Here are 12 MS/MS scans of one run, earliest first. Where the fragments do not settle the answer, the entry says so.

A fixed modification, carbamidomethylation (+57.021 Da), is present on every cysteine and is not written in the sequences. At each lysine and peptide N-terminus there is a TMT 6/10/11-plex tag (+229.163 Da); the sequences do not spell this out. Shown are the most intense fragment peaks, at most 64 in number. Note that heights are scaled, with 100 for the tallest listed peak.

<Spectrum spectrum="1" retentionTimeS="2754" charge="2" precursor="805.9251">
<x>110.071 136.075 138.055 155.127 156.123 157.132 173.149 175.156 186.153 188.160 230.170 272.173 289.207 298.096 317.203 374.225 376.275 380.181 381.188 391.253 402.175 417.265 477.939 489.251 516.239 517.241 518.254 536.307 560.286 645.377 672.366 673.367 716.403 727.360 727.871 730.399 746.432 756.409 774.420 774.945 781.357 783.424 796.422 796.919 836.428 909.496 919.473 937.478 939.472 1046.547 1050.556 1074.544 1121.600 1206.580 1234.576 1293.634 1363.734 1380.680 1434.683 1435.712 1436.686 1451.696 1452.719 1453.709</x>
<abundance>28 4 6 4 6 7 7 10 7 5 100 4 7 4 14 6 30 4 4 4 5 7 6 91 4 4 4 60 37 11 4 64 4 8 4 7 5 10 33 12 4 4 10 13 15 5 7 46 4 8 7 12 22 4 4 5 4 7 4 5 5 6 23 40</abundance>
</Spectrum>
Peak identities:
110.071	imm. H
136.075	imm. Y
230.170	cleaved tag
289.207	a1+
298.096	internal HC
317.203	b1+
374.225	b2+
376.275	y1+
402.175	internal TYH
489.251	b3+
536.307	y2+
560.286	b4+
645.377	a5+
673.367	b5+
756.409	b6-H2O+
774.420	b6+
796.422	p-H2O++
796.919	p-NH3++
836.428	y4+
919.473	b7-H2O+
937.478	b7+
1046.547	a8+
1050.556	y6+
1074.544	b8+
1121.600	y7+
1206.580	a9+
1234.576	b9+
1293.634	y9+
First choice: SGDAITYHCK at M+1, very high
Mods: only the fixed ones; Molecular formula: C64[13C]8H114N16[15N]2O21S; Backbone bonds with an ion: 9 of 9; Source protein: Complement factor H (CFH, A0A8C0S2A6); Residues whose order the peaks leave open: none

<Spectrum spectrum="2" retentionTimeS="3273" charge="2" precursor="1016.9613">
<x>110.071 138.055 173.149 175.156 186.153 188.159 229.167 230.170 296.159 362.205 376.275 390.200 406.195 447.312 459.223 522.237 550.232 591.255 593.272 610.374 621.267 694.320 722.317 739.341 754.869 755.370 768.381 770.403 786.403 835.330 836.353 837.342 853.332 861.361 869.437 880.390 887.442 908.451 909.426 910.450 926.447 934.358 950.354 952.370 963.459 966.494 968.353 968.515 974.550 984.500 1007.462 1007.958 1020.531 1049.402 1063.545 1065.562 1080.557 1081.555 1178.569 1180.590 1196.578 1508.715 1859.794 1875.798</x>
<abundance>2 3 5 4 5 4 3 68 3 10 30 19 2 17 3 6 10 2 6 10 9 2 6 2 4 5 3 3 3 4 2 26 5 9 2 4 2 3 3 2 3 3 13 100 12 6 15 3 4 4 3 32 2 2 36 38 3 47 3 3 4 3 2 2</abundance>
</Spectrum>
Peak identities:
230.170	cleaved tag
362.205	a1+
376.275	y1+
390.200	b1+
447.312	y2+
522.237	a2+
550.232	b2+
593.272	a3+
610.374	y3+
621.267	b3+
694.320	a4+
722.317	b4+
770.403	y4+
837.342	b5+
934.358	b6-H2O+
952.370	b6+
966.494	y6-H2O+
984.500	y6+
1007.958	p-H2O++
1063.545	y7-H2O+
1081.555	y7+
1178.569	y8-H2O+
1196.578	y8+
First choice: CCATDDPP[Oxidation]TCYAK, very low

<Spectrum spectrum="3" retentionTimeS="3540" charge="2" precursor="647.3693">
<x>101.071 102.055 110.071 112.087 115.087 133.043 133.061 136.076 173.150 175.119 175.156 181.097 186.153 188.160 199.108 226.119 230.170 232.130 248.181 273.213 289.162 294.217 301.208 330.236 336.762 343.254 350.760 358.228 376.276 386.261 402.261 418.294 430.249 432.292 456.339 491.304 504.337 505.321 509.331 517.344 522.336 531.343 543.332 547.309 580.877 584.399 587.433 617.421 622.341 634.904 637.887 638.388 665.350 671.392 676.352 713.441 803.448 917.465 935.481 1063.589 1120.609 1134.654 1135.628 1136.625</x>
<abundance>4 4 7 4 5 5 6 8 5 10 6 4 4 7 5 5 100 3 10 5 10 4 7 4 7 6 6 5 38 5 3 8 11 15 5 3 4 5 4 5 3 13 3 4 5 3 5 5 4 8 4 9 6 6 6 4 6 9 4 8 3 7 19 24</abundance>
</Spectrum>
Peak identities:
101.071	imm. Q
102.055	imm. E
230.170	cleaved tag
273.213	a1+
301.208	b1+
376.276	y1+
402.261	a2+
430.249	b2+
491.304	y2+
543.332	b3+
622.341	y3+
671.392	b4+
917.465	b6+
First choice: AELQMDK at M+1, very high
Mods: only the fixed ones; Molecular formula: C50[13C]8H99N11[15N]2O17S; Backbone bonds with an ion: 6 of 6; Residues whose order the peaks leave open: none

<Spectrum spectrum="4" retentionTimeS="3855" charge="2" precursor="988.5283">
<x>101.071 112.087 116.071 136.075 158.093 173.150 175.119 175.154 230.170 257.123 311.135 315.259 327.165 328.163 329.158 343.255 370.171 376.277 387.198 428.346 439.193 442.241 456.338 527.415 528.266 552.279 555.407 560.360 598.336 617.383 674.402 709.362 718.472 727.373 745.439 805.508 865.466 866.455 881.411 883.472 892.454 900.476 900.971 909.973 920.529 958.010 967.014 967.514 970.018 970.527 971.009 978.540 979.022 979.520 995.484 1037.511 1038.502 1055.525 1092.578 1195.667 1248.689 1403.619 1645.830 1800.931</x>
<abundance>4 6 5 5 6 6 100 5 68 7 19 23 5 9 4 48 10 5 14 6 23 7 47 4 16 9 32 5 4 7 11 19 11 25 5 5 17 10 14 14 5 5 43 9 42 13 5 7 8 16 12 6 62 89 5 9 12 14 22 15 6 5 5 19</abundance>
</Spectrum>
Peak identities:
112.087	imm. R-NH3
136.075	imm. Y
158.093	y1-NH3+
175.119	y1+
230.170	cleaved tag
315.259	a1+
329.158	internal GDR
343.255	b1+
370.171	y3-NH3+
387.198	y3+
428.346	a2+
442.241	y8++
456.338	b2+
527.415	a3+
528.266	y10++
555.407	b3+
709.362	y7-H2O+
718.472	b4+
727.373	y7+
805.508	b5+
865.466	y8-H2O+
866.455	y8-NH3+
883.472	y8+
892.454	b15-NH3++
900.971	b15++
920.529	b6+
979.022	p-H2O++
979.520	p-NH3++
1037.511	y10-H2O+
1038.502	y10-NH3+
1055.525	y10+
1092.578	b8+
1248.689	b9+
1403.619	y13-NH3+
1800.931	b15+
First choice: LLVYSDGDRPSGVPDR at M+1, very high
Mods: only the fixed ones; Molecular formula: C83[13C]4H140N23[15N]O28; Backbone bonds with an ion: 10 of 15; Residues whose order the peaks leave open: G7-D8, P10-V13, P14-D15

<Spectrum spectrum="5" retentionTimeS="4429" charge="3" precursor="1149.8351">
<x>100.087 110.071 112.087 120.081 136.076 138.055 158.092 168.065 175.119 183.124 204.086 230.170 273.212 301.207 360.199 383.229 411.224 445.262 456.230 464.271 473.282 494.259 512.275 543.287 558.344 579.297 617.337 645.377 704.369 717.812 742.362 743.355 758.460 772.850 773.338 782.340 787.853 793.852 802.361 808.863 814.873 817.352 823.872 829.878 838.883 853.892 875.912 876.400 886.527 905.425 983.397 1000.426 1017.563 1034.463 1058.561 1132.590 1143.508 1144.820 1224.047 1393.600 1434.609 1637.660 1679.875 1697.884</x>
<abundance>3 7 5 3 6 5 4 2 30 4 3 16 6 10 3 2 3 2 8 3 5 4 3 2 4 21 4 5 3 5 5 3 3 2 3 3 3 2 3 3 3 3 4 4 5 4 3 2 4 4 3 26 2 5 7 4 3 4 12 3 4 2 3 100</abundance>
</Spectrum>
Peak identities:
110.071	imm. H
112.087	imm. R-NH3
120.081	imm. F
136.076	imm. Y
158.092	y1-NH3+
175.119	y1+
230.170	cleaved tag
273.212	a1+
301.207	b1+
456.230	y4+
464.271	b2+
579.297	b3+
717.812	y12++
742.362	b4+
782.340	y13++
905.425	b5+
983.397	y9-NH3+
1000.426	y9+
1034.463	b6+
1143.508	p-H2O+++
1224.047	b17++
1393.600	b9+
1434.609	y12+
First choice: AYDYYETEEFTIEEYRDPCSAESGHR at M+1, very high
Mods: only the fixed ones; Molecular formula: C147[13C]4H213N36[15N]O54S; Backbone bonds with an ion: 12 of 25; Source protein: Pregnancy zone protein-like (LOC611458, A0A8P0NTM6); Residues whose order the peaks leave open: T7-E9, F10-E13, Y15-D17, P18-E22, S23-H25

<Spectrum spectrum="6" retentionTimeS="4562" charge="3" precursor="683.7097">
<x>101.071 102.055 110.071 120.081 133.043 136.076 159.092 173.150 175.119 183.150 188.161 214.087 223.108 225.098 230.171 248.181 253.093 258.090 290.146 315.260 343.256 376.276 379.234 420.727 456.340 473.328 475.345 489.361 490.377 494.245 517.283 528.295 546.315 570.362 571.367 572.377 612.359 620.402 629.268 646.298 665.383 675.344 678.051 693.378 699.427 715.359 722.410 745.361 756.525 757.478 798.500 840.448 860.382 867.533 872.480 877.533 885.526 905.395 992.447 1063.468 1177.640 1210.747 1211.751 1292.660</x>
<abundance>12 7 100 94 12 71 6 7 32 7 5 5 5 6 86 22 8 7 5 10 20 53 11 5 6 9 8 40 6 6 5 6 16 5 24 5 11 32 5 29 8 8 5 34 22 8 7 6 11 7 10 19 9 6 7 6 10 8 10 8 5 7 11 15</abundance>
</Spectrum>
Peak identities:
101.071	imm. Q
102.055	imm. E
110.071	imm. H
136.076	imm. Y
225.098	internal DH-CO
230.171	cleaved tag
253.093	internal DH
315.260	a1+
343.256	b1+
376.276	y1+
379.234	y4++
456.340	b2+
489.361	y2+
571.367	b3+
620.402	y3+
699.427	b4+
715.359	b10++
798.500	b5+
885.526	b6+
1177.640	b8+
1292.660	b9+
First choice: ILN[Deamidated]QVSYEDHMLK, very high
Mods: deamidation on N3; Molecular formula: C86[13C]8H151N19[15N]2O27S; Backbone bonds with an ion: 11 of 12; Source protein: Complement factor B (CFB, A0A8C0RS56); Residues whose order the peaks leave open: Y7-E8

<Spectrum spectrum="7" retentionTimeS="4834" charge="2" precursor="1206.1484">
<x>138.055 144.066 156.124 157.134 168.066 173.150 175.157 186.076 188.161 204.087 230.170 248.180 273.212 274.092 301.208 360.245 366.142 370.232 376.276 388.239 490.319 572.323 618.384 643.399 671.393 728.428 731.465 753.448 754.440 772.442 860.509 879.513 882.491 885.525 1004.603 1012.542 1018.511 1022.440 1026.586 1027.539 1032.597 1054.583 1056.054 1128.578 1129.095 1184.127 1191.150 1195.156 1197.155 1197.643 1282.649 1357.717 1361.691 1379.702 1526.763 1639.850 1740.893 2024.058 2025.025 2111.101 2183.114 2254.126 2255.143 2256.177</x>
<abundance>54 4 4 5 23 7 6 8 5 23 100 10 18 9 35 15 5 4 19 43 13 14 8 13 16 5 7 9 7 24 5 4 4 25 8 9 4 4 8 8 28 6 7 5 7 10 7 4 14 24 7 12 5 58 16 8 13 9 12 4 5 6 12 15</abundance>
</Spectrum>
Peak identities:
230.170	cleaved tag
273.212	a1+
301.208	b1+
360.245	a2+
370.232	b2-H2O+
376.276	y1+
388.239	b2+
490.319	y2+
572.323	b4+
618.384	y4+
643.399	a5+
671.393	b5+
731.465	y5+
754.440	b6-H2O+
772.442	b6+
860.509	y6+
885.525	b7+
1004.603	a8+
1012.542	y17++
1032.597	b8+
1056.054	y18++
1197.155	p-H2O++
1197.643	p-NH3++
1282.649	y10+
1361.691	y11-H2O+
1379.702	y11+
1526.763	y12+
1639.850	y13+
1740.893	y14+
2024.058	y17+
2111.101	y18+
First choice: ASPSVTLFPPSSEELGANK, carrying a sodium ion in place of a proton (+21.982 Da) at an undetermined site, high

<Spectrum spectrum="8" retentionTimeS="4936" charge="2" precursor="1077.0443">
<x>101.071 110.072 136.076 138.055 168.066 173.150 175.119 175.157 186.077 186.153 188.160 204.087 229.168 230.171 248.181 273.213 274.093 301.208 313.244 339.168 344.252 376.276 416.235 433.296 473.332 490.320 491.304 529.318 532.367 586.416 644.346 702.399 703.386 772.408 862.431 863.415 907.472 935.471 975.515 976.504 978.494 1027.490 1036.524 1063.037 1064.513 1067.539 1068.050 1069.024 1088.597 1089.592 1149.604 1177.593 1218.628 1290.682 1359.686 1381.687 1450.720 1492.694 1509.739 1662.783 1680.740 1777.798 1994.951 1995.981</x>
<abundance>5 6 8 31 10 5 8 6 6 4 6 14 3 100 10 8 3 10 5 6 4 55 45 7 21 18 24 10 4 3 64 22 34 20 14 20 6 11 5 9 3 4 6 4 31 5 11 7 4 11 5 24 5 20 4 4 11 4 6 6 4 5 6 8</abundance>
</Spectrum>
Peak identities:
101.071	imm. Q
136.076	imm. Y
230.171	cleaved tag
273.213	a1+
301.208	b1+
376.276	y1+
416.235	b2+
491.304	y2+
529.318	b3+
644.346	b4+
703.386	y4+
772.408	b5+
863.415	y5+
907.472	a6+
935.471	b6+
976.504	y6+
1036.524	a7+
1064.513	b7+
1068.050	p-H2O++
1089.592	y7+
1149.604	a8+
1177.593	b8+
1218.628	y8+
1290.682	b9+
1381.687	y9+
1450.720	b10+
1509.739	y10+
1662.783	b12+
1777.798	b13+
First choice: ADLDQYELLCPDN[Deamidated]K, very high
Mods: deamidation on N13; Molecular formula: C88[13C]8H151N19[15N]2O32S; Backbone bonds with an ion: 12 of 13; Residues whose order the peaks leave open: P11-D12

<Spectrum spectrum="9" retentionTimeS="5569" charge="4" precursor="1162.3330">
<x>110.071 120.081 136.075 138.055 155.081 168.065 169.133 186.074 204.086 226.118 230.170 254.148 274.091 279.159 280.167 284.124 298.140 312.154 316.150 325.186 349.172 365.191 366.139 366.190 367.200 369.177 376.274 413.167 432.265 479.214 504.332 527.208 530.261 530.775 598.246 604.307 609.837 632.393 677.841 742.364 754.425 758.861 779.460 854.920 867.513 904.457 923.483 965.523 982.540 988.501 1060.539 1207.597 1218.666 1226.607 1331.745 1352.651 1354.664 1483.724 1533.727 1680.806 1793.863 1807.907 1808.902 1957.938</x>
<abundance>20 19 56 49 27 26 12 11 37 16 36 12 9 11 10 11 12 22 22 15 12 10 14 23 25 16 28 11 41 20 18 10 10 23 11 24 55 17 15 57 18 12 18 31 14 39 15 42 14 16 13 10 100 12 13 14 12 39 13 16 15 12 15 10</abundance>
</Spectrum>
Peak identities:
110.071	imm. H
120.081	imm. F
155.081	internal PG
226.118	internal PQ
230.170	cleaved tag
254.148	internal GPV
284.124	internal PGE
312.154	internal PVD
325.186	internal PQV
369.177	internal GPVD
376.274	y1+
413.167	internal PGEE
504.332	y2+
527.208	internal PGEEN
530.775	b7++
598.246	internal PGEENA
604.307	b8++
609.837	y9++
632.393	y3+
677.841	b9++
742.364	b10++
779.460	y4+
854.920	b12++
904.457	b13++
923.483	b6+
965.523	y6+
988.501	b15++
1060.539	b7+
1207.597	b8+
1218.666	y9+
1331.745	y10+
1354.664	b9+
1483.724	b10+
1807.907	b13+
1808.902	b13+ iso1
First choice: FVSVTCHFFEPQVPAPGEENASASQGPVDLPGVGEFQQK at M+1, moderate or FVSVTCHFFEPQVPAPGEEN[Deamidated]ASASQGPVDLPGVGEFQQK, very low
Source protein: Fetuin B (FETUB, A0A8C0SX84)

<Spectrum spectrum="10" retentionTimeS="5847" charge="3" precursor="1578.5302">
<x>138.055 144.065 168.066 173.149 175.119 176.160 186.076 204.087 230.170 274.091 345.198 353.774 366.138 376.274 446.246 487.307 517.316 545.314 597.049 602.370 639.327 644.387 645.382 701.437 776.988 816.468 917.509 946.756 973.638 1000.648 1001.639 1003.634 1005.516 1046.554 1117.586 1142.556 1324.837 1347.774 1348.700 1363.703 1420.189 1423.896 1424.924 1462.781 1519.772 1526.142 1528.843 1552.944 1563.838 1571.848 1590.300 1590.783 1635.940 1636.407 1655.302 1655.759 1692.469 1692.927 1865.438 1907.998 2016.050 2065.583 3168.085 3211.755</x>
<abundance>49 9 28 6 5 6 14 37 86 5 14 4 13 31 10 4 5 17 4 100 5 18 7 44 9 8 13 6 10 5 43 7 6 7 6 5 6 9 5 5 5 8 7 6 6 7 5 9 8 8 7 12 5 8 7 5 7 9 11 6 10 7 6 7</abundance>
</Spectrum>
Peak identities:
230.170	cleaved tag
345.198	b1+
376.274	y1+
446.246	b2+
487.307	y2-H2O+
517.316	a3+
545.314	b3+
602.370	y3+
644.387	b4+
701.437	y4+
776.988	b10++
816.468	y5+
917.509	y6+
973.638	a5+
1001.639	b5+
1046.554	y7+
1117.586	y8+
1324.837	b8+
1528.843	b21++
1552.944	b10+
1571.848	p-H2O+++
1590.300	y24++
1635.940	b23++
1692.469	b24++
1907.998	b28++
2016.050	b30++
2065.583	b31++
First choice: DTVVKPLLVEPEGIEKEETFN[Deamidated]TLLCAAETDVPEK at M+2, high
Mods: deamidation on N21; Molecular formula: C200[13C]16H352N42[15N]4O68S; Backbone bonds with an ion: 17 of 33; Source protein: Pregnancy zone protein-like (LOC611458, A0A8P0NTM6); Residues whose order the peaks leave open: P6-L8, V9-E10, P11-N21, T22-L23, C25-A26, P32-E33

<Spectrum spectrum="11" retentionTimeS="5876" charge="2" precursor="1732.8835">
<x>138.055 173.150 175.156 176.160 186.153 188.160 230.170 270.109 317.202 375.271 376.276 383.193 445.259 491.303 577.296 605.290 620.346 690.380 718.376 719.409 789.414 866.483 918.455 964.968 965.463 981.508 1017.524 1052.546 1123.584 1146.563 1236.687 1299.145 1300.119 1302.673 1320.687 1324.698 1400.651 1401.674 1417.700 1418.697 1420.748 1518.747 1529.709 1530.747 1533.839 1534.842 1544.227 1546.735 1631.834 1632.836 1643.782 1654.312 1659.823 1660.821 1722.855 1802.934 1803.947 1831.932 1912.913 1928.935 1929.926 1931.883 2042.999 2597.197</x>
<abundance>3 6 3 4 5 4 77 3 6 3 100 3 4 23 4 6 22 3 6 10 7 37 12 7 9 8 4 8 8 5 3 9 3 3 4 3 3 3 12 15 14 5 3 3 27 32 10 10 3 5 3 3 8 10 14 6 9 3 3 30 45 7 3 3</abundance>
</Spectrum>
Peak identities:
230.170	cleaved tag
270.109	internal PGD
317.202	b1+
376.276	y1+
383.193	internal LPGD
445.259	b2+
491.303	y2+
577.296	a3+
605.290	b3+
620.346	y3+
690.380	a4+
718.376	b4+
719.409	y4+
789.414	b5+
866.483	y5+
918.455	b6+
964.968	b15++
965.463	b15++ iso1
981.508	y6+
1017.524	b7+
1052.546	y7+
1123.584	y8+
1146.563	b8+
1302.673	b9+
1417.700	b10+
1418.697	b10+ iso1
1420.748	y11+
1518.747	a11+
1529.709	b11-NH3+
1533.839	y12+
1534.842	y12+ iso1
1546.735	b11+
1631.834	y13-NH3+
1632.836	y13-NH3+ iso1
1659.823	b12+
1660.821	b12+ iso1
1722.855	p-NH3++
1802.934	y15+
1803.947	y15+ iso1
1928.935	b15+
1929.926	b15+ iso1
First choice: SQCLAEVERDELPGDLPSLAADFVEDK at M+3, very high
Mods: only the fixed ones; Molecular formula: C144[13C]8H243N35[15N]2O52S; Backbone bonds with an ion: 22 of 26; Source protein: Albumin (ALB, P49822); Residues whose order the peaks leave open: P13-D15, P17-L19

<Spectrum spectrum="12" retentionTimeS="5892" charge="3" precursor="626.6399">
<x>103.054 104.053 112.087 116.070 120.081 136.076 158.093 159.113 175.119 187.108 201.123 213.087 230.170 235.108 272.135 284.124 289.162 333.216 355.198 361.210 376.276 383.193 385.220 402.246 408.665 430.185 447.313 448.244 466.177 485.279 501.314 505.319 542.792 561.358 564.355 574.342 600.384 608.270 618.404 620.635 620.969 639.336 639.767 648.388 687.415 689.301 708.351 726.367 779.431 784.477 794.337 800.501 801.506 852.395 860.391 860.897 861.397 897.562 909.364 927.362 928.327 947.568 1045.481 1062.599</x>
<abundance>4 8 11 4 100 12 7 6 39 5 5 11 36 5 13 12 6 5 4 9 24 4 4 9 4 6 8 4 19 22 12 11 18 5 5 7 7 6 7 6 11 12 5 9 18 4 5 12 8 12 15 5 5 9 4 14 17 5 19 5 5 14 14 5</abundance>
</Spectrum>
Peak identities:
104.053	imm. M
112.087	imm. R-NH3
120.081	imm. F
158.093	y1-NH3+
159.113	internal SV-CO
175.119	y1+
187.108	internal SV
201.123	internal LS
230.170	cleaved tag
272.135	y2-NH3+
289.162	y2+
333.216	a1+
361.210	b1+
385.220	y3-NH3+
402.246	y3+
448.244	b2+
501.314	y4+
542.792	y9++
600.384	y5+
608.270	b3+
620.635	p-H2O+++
620.969	p-NH3+++
687.415	y6+
794.337	b5+
800.501	y7+
947.568	y8+
First choice: MSCADDFLSVVLNR with a sodium ion in place of a proton (+21.982 Da); the site is not settled, high
Source protein: Albumin (ALB, A0A8C0P0P8)

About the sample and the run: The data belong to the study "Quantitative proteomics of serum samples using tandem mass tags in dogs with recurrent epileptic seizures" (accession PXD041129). organism=Canis lupus. Serum proteomes of dogs were compared across four groups: healthy controls, idiopathic epilepsy with antiepileptic medication, idiopathic epilepsy without medication, and structural epilepsy. Samples were labeled with TMT six-plex and pooled with an internal standard. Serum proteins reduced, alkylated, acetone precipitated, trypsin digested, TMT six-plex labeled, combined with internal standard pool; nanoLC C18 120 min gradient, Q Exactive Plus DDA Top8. Recorded for this sample: material: serum. Peptides were produced with trypsin as the protease.